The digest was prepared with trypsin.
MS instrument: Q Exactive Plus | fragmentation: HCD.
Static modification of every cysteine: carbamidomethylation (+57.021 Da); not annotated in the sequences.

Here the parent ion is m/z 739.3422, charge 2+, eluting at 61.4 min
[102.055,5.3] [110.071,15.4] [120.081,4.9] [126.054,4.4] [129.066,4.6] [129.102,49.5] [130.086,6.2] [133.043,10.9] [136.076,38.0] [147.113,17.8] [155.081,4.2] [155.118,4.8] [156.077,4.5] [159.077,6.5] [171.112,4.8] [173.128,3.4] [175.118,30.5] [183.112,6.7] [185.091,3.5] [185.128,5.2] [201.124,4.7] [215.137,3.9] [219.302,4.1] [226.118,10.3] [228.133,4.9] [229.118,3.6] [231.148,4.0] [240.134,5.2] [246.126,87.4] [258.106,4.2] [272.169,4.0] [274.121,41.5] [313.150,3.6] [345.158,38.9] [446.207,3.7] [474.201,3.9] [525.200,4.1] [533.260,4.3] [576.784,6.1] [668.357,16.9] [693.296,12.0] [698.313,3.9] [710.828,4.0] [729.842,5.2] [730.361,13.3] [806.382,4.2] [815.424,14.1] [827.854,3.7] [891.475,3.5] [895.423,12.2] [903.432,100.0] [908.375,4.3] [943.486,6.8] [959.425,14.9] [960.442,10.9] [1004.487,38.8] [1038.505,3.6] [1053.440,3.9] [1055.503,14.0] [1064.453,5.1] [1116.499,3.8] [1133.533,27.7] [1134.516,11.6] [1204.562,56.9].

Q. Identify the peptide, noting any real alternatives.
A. CLAETPLCGATER
Confidence: 0.99
Lower-ranked matches: none found

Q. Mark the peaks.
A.
immonium E	102.055
internal GA	129.066
a1	133.043
y1	175.118
internal LA	185.128
a2	246.126
b2	274.121
b3	345.158
a4	446.207
b4	474.201
y5	533.260
y6	693.296
y7	806.382
y8	903.432
y9	1004.487
y10-NH3	1116.499
y10	1133.533
y11	1204.562

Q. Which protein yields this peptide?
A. PDZ domain-containing protein 8 (Pdzd8, B9EJ80), residues 877 to 889.